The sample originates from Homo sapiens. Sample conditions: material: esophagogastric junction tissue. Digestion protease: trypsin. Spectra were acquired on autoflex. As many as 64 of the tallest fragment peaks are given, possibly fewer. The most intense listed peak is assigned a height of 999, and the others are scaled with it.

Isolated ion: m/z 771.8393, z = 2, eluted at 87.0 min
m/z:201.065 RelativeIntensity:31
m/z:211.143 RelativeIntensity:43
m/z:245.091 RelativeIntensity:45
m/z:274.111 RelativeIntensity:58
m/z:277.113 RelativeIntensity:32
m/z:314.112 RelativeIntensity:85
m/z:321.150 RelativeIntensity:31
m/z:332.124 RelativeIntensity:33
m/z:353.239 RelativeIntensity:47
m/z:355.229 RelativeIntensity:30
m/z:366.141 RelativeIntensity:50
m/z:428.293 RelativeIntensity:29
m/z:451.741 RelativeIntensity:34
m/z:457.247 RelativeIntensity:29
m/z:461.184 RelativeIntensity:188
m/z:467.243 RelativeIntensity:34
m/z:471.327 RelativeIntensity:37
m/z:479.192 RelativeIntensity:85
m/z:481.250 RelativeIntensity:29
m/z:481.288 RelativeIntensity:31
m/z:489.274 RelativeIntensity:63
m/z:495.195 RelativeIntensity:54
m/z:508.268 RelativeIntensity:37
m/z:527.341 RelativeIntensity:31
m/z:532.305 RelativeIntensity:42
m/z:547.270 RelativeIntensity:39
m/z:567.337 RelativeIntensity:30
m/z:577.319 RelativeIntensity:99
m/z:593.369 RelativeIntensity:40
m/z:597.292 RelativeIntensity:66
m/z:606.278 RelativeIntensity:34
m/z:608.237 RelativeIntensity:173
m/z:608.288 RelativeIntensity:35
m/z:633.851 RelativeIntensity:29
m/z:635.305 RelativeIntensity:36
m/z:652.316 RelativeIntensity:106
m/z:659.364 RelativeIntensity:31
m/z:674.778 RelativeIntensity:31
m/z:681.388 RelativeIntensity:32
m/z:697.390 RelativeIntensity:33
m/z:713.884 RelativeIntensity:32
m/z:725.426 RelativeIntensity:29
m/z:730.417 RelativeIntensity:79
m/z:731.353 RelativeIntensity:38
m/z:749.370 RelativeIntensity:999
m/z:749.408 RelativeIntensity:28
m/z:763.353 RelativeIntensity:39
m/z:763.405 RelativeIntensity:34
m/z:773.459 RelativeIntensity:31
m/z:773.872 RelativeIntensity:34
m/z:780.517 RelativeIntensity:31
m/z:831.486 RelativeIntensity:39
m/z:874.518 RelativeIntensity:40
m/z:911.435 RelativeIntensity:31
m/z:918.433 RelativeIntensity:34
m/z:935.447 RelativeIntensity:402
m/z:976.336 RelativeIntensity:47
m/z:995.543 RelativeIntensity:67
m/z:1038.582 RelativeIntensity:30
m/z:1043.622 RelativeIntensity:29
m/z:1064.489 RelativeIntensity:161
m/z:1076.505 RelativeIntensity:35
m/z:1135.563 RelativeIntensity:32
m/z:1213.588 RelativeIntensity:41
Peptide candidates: {"[Acetyl]-AMSFEWPWQYR": "secure"}
Elemental formula: C74H95N17O18S; Precursor mass error: -7.9 ppm; Cleavages seen: 6 of 10; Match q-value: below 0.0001; Source protein: Vacuolar protein-sorting-associated protein 25 (VPS25, Q9BRG1); Measured neutral mass: 1541.664 Da
Identified fragments: 245.091 -> b2, 314.112 -> b3-H2O, 321.150 -> y2-NH3, 332.124 -> b3, 461.184 -> b4-H2O, 479.192 -> b4, 606.278 -> y8^2+, 608.237 -> b5, 652.316 -> y4, 749.370 -> y5, 918.433 -> y6-NH3, 935.447 -> y6, 1064.489 -> y7